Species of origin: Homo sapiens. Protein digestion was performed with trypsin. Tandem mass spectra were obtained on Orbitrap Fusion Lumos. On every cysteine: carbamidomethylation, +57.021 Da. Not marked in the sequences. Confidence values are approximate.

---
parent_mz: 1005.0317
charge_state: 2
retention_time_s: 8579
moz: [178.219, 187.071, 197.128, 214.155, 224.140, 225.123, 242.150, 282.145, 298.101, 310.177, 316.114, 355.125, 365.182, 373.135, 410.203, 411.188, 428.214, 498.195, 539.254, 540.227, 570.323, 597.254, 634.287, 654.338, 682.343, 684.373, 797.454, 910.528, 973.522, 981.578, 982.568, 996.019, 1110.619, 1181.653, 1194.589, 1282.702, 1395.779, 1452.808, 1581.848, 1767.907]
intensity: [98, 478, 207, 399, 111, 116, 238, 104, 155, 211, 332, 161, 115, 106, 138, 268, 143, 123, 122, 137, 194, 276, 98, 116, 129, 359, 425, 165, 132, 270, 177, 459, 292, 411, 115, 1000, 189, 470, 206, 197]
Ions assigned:
310.177,y2 +YK
570.323,y4 +FL
684.373,y5 +N
797.454,y6 +L
910.528,y7 +I
981.578,y8 +A
1110.619,y9 +E
1181.653,y10 +A
1282.702,y11 +T
1395.779,y12 +I
1452.808,y13 +G
1581.848,y14 +E
1767.907,y16 +GE
242.150,b2 +QL
428.214,b4 +GE
224.140,b2-H2O
225.123,b2-NH3
282.145,b3-NH3
410.203,b4-H2O
411.188,b4-NH3
539.254,b5-H2O
540.227,b5-NH3
597.254,b6-NH3
1194.589,b12-H2O
214.155,a2
996.019,p-H2O²⁺
187.071,internal GE
298.101,internal GEE-H2O
316.114,internal GEE
373.135,internal GEEG
Proposed peptide: QLGEEGITAEAILNFLYK (0.99)
Theoretical neutral mass: 2008.0517 Da; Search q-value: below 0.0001; Protein's organism: Homo sapiens; Neutral mass: 2008.049 Da; Stretches of unproven order: Q1-L2, G3-E4, F15-L16, Y17-K18